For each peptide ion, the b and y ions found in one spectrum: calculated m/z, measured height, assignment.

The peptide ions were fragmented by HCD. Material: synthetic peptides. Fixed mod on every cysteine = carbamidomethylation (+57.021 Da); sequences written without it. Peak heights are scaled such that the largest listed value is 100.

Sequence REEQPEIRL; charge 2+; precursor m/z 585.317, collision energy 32
132.102 = 3 y(1)
272.130 = 1 b(4)++
286.151 = 4 b(2)
288.203 = 29 y(2)
320.656 = 3 b(5)++
385.177 = 3 b(6)++
401.287 = 68 y(3)
415.194 = 21 b(3)
519.770 = 22 b(8)++
543.252 = 37 b(4)
627.382 = 14 y(5)
640.305 = 2 b(5)
755.441 = 16 y(6)
769.348 = 100 b(6)
882.432 = 18 b(7)
884.484 = 12 y(7)
1013.526 = 13 y(8)

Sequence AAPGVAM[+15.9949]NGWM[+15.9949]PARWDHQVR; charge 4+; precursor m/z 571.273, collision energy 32
143.081 = 11 b(2)
175.119 = 6 y(1)
240.134 = 1 b(3)
270.156 = 4 y(4)++
274.187 = 2 y(2)
297.156 = 1 b(4)
388.872 = 7 y(9)+++
396.224 = 1 b(5)
402.246 = 4 y(3)
437.884 = 6 y(10)+++
498.760 = 1 y(7)++
499.910 = 3 y(11)+++
518.918 = 4 y(12)+++
534.278 = 3 y(8)++
539.305 = 13 y(4)
556.932 = 1 y(13)+++
582.805 = 100 y(9)++
605.944 = 2 y(14)+++
614.297 = 1 b(7)
629.623 = 3 y(15)+++
654.332 = 1 y(5)
656.322 = 32 y(10)++
681.653 = 1 y(17)+++
714.004 = 18 y(18)+++
749.362 = 8 y(11)++
777.873 = 6 y(12)++
834.894 = 7 y(13)++
908.412 = 1 y(14)++
943.930 = 2 y(15)++
1021.975 = 1 y(17)++

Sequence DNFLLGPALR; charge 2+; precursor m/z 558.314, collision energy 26
175.119 = 3 y(1)
230.077 = 41 b(2)
370.245 = 1 y(7)++
377.146 = 58 b(3)
443.779 = 3 y(8)++
456.293 = 20 y(4)
490.230 = 30 b(4)
513.314 = 100 y(5)
603.314 = 9 b(5)
626.398 = 84 y(6)
660.335 = 2 b(6)
739.482 = 38 y(7)
886.551 = 12 y(8)

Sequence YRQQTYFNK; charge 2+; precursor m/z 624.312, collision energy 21
147.113 = 44 y(1)
261.156 = 79 y(2)
320.172 = 17 b(2)
408.224 = 44 y(3)
448.230 = 6 b(3)
494.238 = 15 b(7)++
551.259 = 17 b(8)++
571.287 = 41 y(4)
576.289 = 23 b(4)
677.337 = 41 b(5)
840.400 = 71 b(6)
928.452 = 15 y(7)
987.468 = 100 b(7)
1101.511 = 78 b(8)

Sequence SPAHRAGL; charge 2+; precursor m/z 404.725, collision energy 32
132.102 = 3 y(1)
185.092 = 19 b(2)
189.123 = 2 y(2)
256.129 = 3 b(3)
275.148 = 3 b(5)++
277.164 = 17 y(5)++
312.682 = 12 y(6)++
339.178 = 3 b(7)++
361.209 = 44 y(7)++
416.262 = 15 y(4)
549.289 = 2 b(5)
553.320 = 66 y(5)
624.358 = 100 y(6)
721.410 = 10 y(7)

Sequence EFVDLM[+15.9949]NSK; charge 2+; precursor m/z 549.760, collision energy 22
147.113 = 3 y(1)
234.145 = 5 y(2)
277.118 = 27 b(2)
304.657 = 1 y(5)++
348.188 = 12 y(3)
362.171 = 4 y(6)++
376.187 = 5 b(3)
411.705 = 42 y(7)++
485.239 = 5 y(8)++
491.214 = 2 b(4)
495.223 = 37 y(4)
604.298 = 1 b(5)
608.307 = 29 y(5)
723.334 = 100 y(6)
751.333 = 1 b(6)
822.403 = 40 y(7)
865.376 = 1 b(7)
952.408 = 1 b(8)
969.471 = 1 y(8)

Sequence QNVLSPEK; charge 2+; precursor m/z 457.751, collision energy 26
147.113 = 17 y(1)
243.109 = 13 b(2)
276.155 = 5 y(2)
336.700 = 2 y(6)++
342.177 = 8 b(3)
373.208 = 52 y(3)
455.261 = 1 b(4)
460.240 = 100 y(4)
542.293 = 1 b(5)
573.324 = 56 y(5)
672.393 = 32 y(6)
768.389 = 2 b(7)
786.436 = 10 y(7)

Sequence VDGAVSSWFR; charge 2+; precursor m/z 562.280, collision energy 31
175.119 = 13 y(1)
215.103 = 24 b(2)
272.124 = 34 b(3)
322.187 = 7 y(2)
343.161 = 29 b(4)
442.230 = 2 b(5)
508.267 = 10 y(3)
595.299 = 36 y(4)
682.331 = 100 y(5)
781.399 = 62 y(6)
852.436 = 11 y(7)
909.458 = 67 y(8)
1024.485 = 46 y(9)

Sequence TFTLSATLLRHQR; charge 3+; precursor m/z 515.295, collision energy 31
175.119 = 4 y(1)
249.123 = 11 b(2)
303.178 = 1 y(2)
350.171 = 3 b(3)
440.236 = 2 y(3)
462.280 = 2 y(7)++
497.799 = 5 y(8)++
541.315 = 29 y(9)++
597.857 = 24 y(10)++
648.381 = 100 y(11)++
721.915 = 4 y(12)++